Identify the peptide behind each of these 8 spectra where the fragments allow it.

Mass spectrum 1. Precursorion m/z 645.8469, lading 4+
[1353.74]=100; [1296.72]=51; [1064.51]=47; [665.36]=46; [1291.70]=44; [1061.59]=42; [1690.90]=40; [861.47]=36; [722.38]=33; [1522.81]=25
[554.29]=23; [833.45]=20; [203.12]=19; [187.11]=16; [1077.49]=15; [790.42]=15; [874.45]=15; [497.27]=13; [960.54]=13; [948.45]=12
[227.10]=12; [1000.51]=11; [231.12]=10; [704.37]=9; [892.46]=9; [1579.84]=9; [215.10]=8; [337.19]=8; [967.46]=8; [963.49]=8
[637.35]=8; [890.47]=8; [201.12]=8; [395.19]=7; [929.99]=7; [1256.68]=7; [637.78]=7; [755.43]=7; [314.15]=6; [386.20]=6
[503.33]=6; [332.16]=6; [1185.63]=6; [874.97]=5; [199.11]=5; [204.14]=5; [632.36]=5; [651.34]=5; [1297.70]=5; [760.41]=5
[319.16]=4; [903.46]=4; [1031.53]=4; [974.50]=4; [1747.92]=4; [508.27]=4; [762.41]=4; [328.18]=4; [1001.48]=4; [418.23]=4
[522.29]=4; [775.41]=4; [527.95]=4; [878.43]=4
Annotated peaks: 503.33 y5 | 903.46 y9 | 974.50 y10 | 1256.68 y12 | 1353.74 y13 | 1579.84 y15 | 790.42 y15++ | 1747.92 y17 | 874.45 y17++ | 497.27 b5 | 665.36 b7 | 762.41 b8 | 833.45 b9 | 187.11 y4-NH3++ | 328.18 internal VDL | 337.19 internal PAPA | 395.19 internal EPAP
Proposed peptide: KAEPAPAPAPAPEPPK(cam)ADAVDLSGVK (20%) or (cam)-KAEPAPAPAPAPEPPKADAVDLSGVK (10%) or K(cam)AEPAPAPAPAPEPPKADAVDLSGVK (5%) or none of these (65%)
Positional isomers that this scan does not fully resolve.
Precursor neutral mass: 2579.358 Da

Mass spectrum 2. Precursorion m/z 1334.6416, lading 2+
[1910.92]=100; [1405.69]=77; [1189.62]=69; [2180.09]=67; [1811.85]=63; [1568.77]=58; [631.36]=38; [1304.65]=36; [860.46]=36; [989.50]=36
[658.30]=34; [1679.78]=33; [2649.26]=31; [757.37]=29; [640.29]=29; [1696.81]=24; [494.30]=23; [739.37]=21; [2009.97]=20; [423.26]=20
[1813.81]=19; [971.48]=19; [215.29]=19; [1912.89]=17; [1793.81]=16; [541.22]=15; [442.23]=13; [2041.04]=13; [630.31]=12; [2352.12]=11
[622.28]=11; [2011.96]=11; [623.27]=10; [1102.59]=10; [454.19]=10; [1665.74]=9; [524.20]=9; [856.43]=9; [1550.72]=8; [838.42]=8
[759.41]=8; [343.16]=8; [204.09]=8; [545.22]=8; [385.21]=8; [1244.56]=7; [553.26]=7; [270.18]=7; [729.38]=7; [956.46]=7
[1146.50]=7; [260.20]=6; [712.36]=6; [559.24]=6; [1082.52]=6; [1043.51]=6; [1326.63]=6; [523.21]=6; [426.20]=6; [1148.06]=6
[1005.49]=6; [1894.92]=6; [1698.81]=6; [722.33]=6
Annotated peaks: 260.20 y2 | 423.26 y3 | 494.30 y4 | 631.36 y5 | 759.41 y6 | 860.46 y7 | 989.50 y8 | 1102.59 y9 | 1189.62 y10 | 1304.65 y11 | 1405.69 y12 | 1568.77 y13 | 1696.81 y14 | 1811.85 y15 | 1910.92 y16 | 2009.97 y17 | 1005.49 y17++ | 2180.09 y19 | 1148.06 y20++ | 2352.12 y21 | 545.22 b6 | 658.30 b7 | 757.37 b8 | 856.43 b9 | 971.48 b10 | 1679.78 y14-NH3 | 1793.81 y15-H2O | 640.29 b7-H2O | 739.37 b8-H2O | 838.42 b9-H2O | 1244.56 b12-H2O | 630.31 a7 | 729.38 a8 | 270.18 internal GLV | 343.16 internal VDQ | 385.21 internal N(deam)GLV | 442.23 internal VVDQ
Proposed peptide: VSEGN(deam)GLVVDQYTDSLETQHAYIK isolated at M+1 (90%)
Precursor neutral mass: 2667.269 Da (M+1 peak)

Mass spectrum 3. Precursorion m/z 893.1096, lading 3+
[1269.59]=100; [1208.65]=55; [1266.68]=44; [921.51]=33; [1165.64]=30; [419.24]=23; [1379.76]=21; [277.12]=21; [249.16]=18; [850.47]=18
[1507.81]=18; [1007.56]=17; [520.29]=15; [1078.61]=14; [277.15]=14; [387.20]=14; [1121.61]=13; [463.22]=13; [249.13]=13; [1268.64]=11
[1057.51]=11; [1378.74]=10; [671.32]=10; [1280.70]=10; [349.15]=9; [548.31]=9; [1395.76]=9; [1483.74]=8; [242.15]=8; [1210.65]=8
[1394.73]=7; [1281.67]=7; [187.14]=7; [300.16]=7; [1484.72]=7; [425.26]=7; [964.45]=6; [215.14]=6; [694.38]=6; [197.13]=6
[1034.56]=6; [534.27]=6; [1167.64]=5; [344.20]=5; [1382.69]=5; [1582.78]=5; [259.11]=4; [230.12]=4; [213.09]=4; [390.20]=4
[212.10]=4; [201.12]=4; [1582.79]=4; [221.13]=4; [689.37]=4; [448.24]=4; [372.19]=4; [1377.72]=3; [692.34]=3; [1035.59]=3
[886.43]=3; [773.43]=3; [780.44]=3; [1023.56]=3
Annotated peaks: 387.20 y3 | 534.27 y4 | 671.32 y5 | 1057.51 y9 | 1269.59 y11 | 1382.69 y12 | 1582.79 y14 | 215.14 b2 | 197.13 b2-H2O | 344.20 b3-H2O | 964.45 b8-H2O | 187.14 a2 | 372.19 internal EFL-H2O | 390.20 internal EFL
Proposed peptide: ITFTNEEFLVTLPDGSEIHFPN(deam)R (85%) or none of these (15%)
Precursor neutral mass: 2676.307 Da

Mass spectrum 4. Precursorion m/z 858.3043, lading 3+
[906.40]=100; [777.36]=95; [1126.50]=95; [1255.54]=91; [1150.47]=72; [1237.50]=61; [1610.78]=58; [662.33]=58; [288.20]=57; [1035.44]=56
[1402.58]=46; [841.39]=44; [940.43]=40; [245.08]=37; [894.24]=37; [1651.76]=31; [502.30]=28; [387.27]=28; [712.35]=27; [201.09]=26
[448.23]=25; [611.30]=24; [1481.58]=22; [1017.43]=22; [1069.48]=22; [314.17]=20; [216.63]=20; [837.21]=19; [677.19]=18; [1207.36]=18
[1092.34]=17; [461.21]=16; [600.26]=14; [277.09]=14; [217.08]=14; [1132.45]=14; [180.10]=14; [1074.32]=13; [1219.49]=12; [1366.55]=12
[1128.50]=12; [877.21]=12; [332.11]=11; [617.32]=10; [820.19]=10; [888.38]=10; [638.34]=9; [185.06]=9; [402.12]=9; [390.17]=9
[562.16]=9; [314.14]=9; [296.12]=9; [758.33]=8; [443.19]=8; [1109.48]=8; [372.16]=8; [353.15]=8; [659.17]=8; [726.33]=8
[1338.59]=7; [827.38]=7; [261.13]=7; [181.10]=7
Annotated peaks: 288.20 y2 | 387.27 y3 | 502.30 y4 | 662.33 y5 | 777.36 y6 | 906.40 y7 | 1035.44 y8 | 1150.47 y9 | 1237.50 y10 | 1366.55 y11 | 1481.58 y12 | 562.16 b5 | 677.19 b6 | 837.21 b7 | 894.24 b8 | 1092.34 b10 | 1207.36 b11 | 888.38 y7-H2O | 1017.43 y8-H2O | 1132.45 y9-H2O | 1219.49 y10-H2O | 659.17 b6-H2O | 820.19 b7-NH3 | 877.21 b8-NH3 | 1074.32 b10-H2O | 217.08 internal TD | 245.08 internal DE | 296.12 internal PTD-H2O | 314.14 internal PTD | 332.11 internal DES
Proposed peptide: C(cam)N(deam)GDNDC(cam)GPTDESDEEDC(cam)DVIR (75%) or C(cam)NGDN(deam)DC(cam)GPTDESDEEDC(cam)DVIR (20%)
Positional isomers that this scan does not fully resolve.
Precursor neutral mass: 2571.891 Da

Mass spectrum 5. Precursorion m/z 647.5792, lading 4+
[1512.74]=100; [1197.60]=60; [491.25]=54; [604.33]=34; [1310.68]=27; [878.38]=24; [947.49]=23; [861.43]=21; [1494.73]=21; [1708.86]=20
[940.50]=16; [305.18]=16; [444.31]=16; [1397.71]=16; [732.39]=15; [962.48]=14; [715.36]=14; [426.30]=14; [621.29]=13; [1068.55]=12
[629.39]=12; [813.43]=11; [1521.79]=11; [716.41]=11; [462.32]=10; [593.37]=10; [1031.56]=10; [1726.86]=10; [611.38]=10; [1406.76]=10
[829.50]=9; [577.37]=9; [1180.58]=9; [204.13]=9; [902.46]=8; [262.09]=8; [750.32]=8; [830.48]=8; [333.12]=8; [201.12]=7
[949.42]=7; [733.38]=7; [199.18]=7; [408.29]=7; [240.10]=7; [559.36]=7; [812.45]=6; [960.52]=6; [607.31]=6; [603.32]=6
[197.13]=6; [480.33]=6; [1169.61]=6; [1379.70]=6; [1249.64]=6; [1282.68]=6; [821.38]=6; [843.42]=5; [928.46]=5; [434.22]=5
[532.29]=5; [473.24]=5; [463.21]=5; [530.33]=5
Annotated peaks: 204.13 y2 | 305.18 y3 | 434.22 y4 | 491.25 y5 | 604.33 y6 | 732.39 y7 | 861.43 y8 | 962.48 y9 | 812.45 b6 | 940.50 b7 | 1068.55 b8 | 1197.60 b9 | 1310.68 b10 | 1397.71 b11 | 1512.74 b12 | 813.43 b13++ | 1726.86 b14 | 928.46 b15++ | 473.24 y5-H2O | 715.36 y7-NH3 | 843.42 y8-H2O | 1180.58 b9-NH3 | 1379.70 b11-H2O | 1494.73 b12-H2O | 1708.86 b14-H2O | 1169.61 a9 | 201.12 internal IS
Proposed peptide: RENK(cam)NLQQEISDLTEQLGETGK (30%) or (cam)-RENKNLQQEISDLTEQLGETGK (15%) or (cam)-RENKNLQQEISDLTEQIGETGK (15%) or RE(cam)NKNLQQEISDLTEQLGETGK (5%) or none of these (35%)
Precursor neutral mass: 2586.288 Da

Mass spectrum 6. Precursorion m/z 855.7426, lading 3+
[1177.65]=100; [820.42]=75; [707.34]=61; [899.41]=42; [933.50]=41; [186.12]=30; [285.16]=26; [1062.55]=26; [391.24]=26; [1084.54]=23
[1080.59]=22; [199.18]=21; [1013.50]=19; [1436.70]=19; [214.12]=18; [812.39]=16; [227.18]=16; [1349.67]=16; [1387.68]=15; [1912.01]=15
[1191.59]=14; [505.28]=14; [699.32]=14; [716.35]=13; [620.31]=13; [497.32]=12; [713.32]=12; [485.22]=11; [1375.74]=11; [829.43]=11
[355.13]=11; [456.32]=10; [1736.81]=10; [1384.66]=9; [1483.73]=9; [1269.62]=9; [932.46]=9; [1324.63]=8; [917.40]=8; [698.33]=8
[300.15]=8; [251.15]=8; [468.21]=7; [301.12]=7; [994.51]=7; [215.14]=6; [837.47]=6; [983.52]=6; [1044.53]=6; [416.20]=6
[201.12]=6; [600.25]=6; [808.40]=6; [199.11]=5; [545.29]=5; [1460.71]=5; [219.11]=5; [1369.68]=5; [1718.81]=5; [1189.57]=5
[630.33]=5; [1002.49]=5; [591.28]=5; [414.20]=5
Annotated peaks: 391.24 y3 | 505.28 y4 | 620.31 y5 | 707.34 y6 | 820.42 y7 | 933.50 y8 | 1062.55 y9 | 1191.59 y10 | 1349.67 y12 | 1436.70 y13 | 1736.81 y16 | 214.12 b2 | 285.16 b3 | 416.20 b4 | 716.35 b7 | 829.43 b8 | 1044.53 y9-H2O | 1718.81 y16-H2O | 600.25 b6-NH3 | 698.33 b7-H2O | 699.32 b7-NH3 | 812.39 b8-NH3 | 186.12 a2 | 199.18 internal II-CO | 201.12 internal IS | 227.18 internal II | 301.12 internal N(deam)GQ | 414.20 internal IN(deam)GQ
Proposed peptide: NVAMNSVIN(deam)GQSGTEEIISDNPFK (85%) or none of these (15%)
Precursor neutral mass: 2564.206 Da

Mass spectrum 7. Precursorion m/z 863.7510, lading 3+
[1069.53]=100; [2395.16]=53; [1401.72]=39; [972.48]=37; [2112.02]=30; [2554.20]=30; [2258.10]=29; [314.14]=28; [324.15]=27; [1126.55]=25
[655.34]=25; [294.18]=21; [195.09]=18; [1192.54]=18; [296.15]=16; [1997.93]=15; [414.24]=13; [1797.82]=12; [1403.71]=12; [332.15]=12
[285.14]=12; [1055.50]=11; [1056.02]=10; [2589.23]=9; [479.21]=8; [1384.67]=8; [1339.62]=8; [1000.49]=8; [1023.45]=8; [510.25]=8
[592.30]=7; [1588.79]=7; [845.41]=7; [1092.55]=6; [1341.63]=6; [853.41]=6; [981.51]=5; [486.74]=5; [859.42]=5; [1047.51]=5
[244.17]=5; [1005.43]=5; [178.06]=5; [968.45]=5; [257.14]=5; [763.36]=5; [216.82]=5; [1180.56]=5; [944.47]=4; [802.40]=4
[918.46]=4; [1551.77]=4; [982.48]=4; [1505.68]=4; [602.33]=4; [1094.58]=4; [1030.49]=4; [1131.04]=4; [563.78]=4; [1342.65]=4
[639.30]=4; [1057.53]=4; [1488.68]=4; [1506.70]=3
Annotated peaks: 294.18 y2 | 510.25 y4 | 639.30 y5 | 968.45 y8 | 1055.50 y9 | 1192.54 y10 | 1339.62 y11 | 1797.82 y15 | 1997.93 y17 | 1056.02 y18++ | 2258.10 y19 | 2395.16 y20 | 195.09 b2 | 332.15 b3 | 479.21 b4 | 592.30 b5 | 1506.70 y12-H2O | 314.14 b3-H2O | 1047.51 b10-H2O | 802.40 b14-H2O++ | 2589.23 prec
Proposed peptide: GHHFLSITGDK(cam)FHSDTIESEFK (70%) or none of these (30%)
Precursor neutral mass: 2588.231 Da

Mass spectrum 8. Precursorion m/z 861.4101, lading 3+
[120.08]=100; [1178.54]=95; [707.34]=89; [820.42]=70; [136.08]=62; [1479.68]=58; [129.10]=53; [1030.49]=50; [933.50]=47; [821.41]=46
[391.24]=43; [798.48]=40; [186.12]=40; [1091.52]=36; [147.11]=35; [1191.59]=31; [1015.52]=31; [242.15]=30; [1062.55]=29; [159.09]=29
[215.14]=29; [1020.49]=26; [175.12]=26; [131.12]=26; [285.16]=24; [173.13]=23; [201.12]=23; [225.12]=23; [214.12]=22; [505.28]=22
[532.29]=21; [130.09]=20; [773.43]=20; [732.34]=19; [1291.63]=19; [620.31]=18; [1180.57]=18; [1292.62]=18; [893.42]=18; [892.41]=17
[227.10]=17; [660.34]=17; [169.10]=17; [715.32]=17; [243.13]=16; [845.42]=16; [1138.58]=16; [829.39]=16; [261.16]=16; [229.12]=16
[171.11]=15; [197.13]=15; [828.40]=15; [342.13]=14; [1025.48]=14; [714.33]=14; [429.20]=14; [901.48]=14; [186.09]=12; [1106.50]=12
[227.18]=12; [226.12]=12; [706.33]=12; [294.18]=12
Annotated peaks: 147.11 y1 | 294.18 y2 | 391.24 y3 | 505.28 y4 | 620.31 y5 | 707.34 y6 | 820.42 y7 | 933.50 y8 | 1062.55 y9 | 1191.59 y10 | 1292.62 y11 | 214.12 b2 | 285.16 b3 | 732.34 b7 | 845.42 b8 | 129.10 y1-H2O | 130.09 y1-NH3 | 714.33 b7-H2O | 715.32 b7-NH3 | 828.40 b8-NH3 | 186.12 a2 | 120.08 F immonium
Proposed peptide: NVAM(ox)NSVIN(deam)GQSGTEEIISDNPFK isolated at M+1 (75%) or NVAM(ox)NSVINGQ(deam)SGTEEIISDNPFK isolated at M+1 (5%) or NVAM(ox)NSVINGQSGTEEIISDNPFK isolated at M+2 (5%)
Deamidation and a 13C precursor both add about 1 Da.
Precursor neutral mass: 2581.208 Da (M+1 peak)

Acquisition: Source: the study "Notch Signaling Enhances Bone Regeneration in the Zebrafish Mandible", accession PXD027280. organism=Danio rerio. The study asks how Notch signaling affects bone regeneration after mandibular injury in zebrafish, using pharmacological Notch inhibition and conditional transgenic Notch stimulation. Proteomics of the regenerating mandible tissue was used to examine how Notch shapes the metabolic landscape of the callus. The digest was prepared with trypsin. Acquisition was done on Q Exactive HF. Multiply charged fragments may be listed at their singly charged m/z, since the data were charge-deconvoluted.